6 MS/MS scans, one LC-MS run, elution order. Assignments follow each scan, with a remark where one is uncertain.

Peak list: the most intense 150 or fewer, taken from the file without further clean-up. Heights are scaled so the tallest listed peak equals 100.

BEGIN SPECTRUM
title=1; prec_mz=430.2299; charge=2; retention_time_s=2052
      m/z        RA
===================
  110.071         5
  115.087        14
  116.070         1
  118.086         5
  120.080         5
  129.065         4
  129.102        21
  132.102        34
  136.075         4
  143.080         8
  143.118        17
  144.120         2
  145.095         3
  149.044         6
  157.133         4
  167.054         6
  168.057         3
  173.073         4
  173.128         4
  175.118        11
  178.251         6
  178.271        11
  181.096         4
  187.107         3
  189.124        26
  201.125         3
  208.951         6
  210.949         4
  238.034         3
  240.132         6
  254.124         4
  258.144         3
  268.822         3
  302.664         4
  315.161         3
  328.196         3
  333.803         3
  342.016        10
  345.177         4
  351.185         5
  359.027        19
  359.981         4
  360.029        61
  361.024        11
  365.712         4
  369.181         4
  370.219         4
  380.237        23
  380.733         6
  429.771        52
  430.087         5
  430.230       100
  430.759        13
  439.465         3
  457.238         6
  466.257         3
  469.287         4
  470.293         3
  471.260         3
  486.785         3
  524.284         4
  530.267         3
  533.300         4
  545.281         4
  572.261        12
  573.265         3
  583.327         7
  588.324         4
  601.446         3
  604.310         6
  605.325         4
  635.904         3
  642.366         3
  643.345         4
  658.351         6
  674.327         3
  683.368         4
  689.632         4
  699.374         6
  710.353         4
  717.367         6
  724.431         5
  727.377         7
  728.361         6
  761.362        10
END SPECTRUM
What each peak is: y1 (132.102) | y2 (189.124) | y6 (588.324) | y7 (717.367) | b2 (143.080) | b5 (457.238) | b6 (572.261) | b8 (728.361) | y7-18 (699.374) | b8-18 (710.353) | a2 (115.087) | precursor(2+) (430.230) | int EKG (315.161) | b6 M+1 (573.265)
What it could be:
1. AAEKGDVGL: 0.85
Mods: none
Precursor mass error: +0.6 ppm
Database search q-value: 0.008
Protein: DNA ligase 1 (LIG1, P18858)
Location: 373-381
Order not fixed by the main ion series: K4-G5

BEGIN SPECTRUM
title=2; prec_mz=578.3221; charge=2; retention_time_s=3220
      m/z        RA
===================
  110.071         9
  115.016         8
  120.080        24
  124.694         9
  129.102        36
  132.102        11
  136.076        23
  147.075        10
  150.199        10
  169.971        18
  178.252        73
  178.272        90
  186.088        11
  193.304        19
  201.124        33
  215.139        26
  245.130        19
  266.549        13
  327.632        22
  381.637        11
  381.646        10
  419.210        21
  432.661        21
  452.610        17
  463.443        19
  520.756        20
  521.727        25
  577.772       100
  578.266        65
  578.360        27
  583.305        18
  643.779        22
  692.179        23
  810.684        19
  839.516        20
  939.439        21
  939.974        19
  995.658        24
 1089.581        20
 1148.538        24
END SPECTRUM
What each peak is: none
What it could be: no reliable match

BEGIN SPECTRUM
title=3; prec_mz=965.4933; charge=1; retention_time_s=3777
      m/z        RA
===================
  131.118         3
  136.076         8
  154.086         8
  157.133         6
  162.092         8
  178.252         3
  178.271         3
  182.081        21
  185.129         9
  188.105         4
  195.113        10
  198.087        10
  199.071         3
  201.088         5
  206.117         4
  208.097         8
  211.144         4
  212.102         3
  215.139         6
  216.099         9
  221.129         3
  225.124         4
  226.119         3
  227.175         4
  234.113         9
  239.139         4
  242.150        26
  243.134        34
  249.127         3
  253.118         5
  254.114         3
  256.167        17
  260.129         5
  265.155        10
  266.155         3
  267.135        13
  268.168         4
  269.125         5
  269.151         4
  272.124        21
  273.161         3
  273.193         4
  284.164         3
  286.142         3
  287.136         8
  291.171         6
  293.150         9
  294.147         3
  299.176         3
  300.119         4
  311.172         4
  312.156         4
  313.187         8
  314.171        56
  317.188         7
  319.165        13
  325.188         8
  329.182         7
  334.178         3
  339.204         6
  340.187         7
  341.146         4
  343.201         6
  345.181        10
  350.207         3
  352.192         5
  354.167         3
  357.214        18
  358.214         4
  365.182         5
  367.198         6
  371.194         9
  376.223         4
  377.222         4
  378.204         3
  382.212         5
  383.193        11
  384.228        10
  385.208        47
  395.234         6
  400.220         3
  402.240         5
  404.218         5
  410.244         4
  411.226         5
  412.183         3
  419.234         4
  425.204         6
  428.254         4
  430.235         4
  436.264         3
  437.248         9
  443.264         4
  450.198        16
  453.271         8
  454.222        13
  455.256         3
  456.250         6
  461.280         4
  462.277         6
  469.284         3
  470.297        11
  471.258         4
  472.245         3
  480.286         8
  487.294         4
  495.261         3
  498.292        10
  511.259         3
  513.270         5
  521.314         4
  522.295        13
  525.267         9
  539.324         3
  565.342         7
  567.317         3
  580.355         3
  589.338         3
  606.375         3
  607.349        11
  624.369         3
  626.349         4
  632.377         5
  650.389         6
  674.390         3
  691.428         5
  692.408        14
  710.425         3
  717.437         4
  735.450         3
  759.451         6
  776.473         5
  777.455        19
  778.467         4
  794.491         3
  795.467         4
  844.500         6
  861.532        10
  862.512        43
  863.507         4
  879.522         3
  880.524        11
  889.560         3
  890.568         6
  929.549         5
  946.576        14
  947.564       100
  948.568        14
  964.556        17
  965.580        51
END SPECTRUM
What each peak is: y1 (182.081) | y2 (253.118) | b2 (243.134) | b3 (314.171) | b4 (385.208) | b5 (498.292) | b6 (626.349) | y4-18 (450.198) | b4-18 (367.198) | b5-18 (480.286) | a2 (215.139) | a4 (357.214) | a5 (470.297) | int EAA-18 (254.114) | int AAL (256.167) | int QSA-18 (269.125) | int EAA (272.124) | int QSA (287.136) | int LQS-18 (311.172) | int ALQ (313.187) | int LQS (329.182) | int ALQS (400.220) | immonium Y (136.076) | a4 M+1 (358.214)
What it could be:
1. LEAALQSAY: 0.95
Mods: none
Precursor mass error: -0.6 ppm
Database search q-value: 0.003
Protein: Tetratricopeptide repeat protein 7A (TTC7A, Q9ULT0)
Location: 240-248
Order not fixed by the main ion series: L1-E2

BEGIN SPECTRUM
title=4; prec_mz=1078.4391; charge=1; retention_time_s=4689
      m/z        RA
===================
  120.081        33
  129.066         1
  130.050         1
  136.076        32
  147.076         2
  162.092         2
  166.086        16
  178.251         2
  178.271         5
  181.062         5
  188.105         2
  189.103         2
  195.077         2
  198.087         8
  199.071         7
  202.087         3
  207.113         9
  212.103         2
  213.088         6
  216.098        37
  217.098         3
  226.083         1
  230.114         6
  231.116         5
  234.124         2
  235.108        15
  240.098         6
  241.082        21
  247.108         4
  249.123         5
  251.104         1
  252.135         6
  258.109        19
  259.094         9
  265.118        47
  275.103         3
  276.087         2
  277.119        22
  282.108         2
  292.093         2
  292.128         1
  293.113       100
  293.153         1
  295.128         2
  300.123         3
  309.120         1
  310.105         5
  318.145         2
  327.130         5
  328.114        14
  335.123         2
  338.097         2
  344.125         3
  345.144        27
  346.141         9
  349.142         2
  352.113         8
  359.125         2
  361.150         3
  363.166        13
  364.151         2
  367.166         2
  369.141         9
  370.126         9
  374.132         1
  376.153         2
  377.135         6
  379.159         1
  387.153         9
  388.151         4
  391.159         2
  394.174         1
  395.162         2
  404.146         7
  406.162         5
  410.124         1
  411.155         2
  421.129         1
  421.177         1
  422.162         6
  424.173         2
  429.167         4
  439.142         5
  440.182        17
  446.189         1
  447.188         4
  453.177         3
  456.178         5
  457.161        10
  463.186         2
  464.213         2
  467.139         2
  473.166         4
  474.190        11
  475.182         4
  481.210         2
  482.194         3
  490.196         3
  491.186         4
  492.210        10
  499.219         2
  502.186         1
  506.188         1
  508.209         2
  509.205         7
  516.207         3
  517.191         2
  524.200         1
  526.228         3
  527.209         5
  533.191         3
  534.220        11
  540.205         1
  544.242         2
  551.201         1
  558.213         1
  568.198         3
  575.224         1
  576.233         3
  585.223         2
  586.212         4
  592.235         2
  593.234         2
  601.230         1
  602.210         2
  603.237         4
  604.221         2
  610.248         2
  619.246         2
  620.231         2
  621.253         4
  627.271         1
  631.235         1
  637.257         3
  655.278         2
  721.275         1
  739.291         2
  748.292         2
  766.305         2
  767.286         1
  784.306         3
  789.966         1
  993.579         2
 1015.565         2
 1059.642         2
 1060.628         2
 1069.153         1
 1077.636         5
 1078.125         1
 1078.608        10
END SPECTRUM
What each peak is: y1 (166.086) | y2 (295.128) | y3 (424.173) | b2 (293.113) | b3 (440.182) | b4 (527.209) | b5 (655.278) | b6 (784.306) | y2-18 (277.119) | y3-18 (406.162) | y4-18 (534.220) | y5-18 (621.253) | b4-18 (509.205) | b5-18 (637.257) | b6-18 (766.305) | b6-17 (767.286) | a2 (265.118) | a4 (499.219) | int EFS-18 (346.141) | int FSQ (363.166) | int EFS (364.151) | int QEE-18 (369.141) | int QEE (387.153) | int EFSQ (492.210) | immonium F (120.081) | immonium Y (136.076)
What it could be:
1. YEFSQEEF: 0.95
Mods: none
Precursor mass error: +2.5 ppm
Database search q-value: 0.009
Protein: Nuclear pore complex protein Nup160 (NUP160, Q12769)
Location: 513-520
Order not fixed by the main ion series: Y1-E2

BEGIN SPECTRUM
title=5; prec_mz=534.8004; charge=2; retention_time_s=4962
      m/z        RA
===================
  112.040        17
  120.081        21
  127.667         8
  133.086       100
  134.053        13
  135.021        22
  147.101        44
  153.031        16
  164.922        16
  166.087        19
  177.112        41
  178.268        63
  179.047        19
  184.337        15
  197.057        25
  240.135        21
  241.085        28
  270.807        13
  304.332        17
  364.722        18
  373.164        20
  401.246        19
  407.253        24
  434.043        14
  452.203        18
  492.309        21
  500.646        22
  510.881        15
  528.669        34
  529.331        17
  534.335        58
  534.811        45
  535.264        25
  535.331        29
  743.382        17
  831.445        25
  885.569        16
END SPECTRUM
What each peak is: none
What it could be: no reliable match

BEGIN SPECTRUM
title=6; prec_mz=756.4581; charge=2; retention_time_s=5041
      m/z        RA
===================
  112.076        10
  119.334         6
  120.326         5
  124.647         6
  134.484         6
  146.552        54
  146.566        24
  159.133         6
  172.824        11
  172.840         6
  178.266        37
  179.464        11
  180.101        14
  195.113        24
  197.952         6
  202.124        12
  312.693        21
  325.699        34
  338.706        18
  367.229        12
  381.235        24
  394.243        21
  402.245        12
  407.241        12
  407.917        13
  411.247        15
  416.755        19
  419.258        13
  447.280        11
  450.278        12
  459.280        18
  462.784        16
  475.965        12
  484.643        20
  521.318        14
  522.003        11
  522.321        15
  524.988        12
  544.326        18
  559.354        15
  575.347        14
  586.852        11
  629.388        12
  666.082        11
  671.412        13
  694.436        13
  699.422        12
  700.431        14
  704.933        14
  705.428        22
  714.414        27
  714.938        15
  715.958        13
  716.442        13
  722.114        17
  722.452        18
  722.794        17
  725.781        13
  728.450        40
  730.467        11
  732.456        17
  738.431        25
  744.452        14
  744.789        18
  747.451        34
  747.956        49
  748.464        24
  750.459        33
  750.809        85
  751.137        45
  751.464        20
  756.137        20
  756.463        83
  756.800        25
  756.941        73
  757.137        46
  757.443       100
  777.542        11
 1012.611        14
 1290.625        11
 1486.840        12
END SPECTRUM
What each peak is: none
What it could be: unidentified

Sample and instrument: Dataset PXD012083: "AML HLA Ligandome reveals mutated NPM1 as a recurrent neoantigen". Species sampled: Homo sapiens. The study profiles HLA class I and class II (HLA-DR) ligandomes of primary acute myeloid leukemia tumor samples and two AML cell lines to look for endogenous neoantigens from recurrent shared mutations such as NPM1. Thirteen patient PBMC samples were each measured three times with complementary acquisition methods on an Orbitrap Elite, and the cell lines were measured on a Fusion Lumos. Conditions of this sample: clinical group: acute myeloid leukemia; extract: HLA-bound peptides (immunoprecipitation). The peptides went into the measurement without being digested by a protease. Fragmentation was carried out by HCD.